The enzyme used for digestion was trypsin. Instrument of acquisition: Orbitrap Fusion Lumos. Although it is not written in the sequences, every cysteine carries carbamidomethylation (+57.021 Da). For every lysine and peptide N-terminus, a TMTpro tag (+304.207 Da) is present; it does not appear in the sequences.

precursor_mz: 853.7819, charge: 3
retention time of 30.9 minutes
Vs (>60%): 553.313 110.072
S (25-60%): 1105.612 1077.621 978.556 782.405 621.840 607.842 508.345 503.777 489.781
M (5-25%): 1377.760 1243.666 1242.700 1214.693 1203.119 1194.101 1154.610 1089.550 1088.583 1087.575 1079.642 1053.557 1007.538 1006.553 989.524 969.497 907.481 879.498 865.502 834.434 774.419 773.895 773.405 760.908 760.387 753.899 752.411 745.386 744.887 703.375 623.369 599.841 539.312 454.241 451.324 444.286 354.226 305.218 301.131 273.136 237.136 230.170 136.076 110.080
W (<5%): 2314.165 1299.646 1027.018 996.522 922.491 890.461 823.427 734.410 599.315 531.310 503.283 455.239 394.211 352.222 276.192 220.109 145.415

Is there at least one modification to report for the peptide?
None.

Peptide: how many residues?
The peptide has 17 residues.

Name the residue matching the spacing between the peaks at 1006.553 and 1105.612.
The match is valine (V): gap 99.059, residue mass 99.068.

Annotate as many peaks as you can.
110.072 [immonium H] | 553.313 [b7 2+] | 1105.612 [b7] | 621.840 [b8 2+] | 1077.621 [a7] | 503.777 [b6 2+] | 508.345 [y2] | 978.556 [a6] | 782.405 [b11 2+] | 752.411 [y4] | 1006.553 [b6] | 623.369 [y3] | 454.241 [b5 2+] | 865.502 [y5] | 1088.583 [b7-NH3] | 1154.610 [y8] | 273.136 [internal HY-CO] | 301.131 [internal HY] | 451.324 [y1] | 703.375 [b9 2+] | 773.895 [b11-NH3 2+] | 1053.557 [y7] | 773.405 [b11-H2O 2+] | 989.524 [b6-NH3] | 305.218 [cleaved tag] | 136.076 [immonium Y] | 745.386 [b10-NH3 2+] | 753.899 [b10 2+] | 907.481 [b5] | 744.887 [b10-H2O 2+] | 237.136 [internal VH] | 734.410 [y4-H2O] | 996.522 [y6] | 890.461 [b5-NH3] | 1299.646 [y9-H2O]

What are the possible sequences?
RGQTCVVHYTGMLEDGK, 99%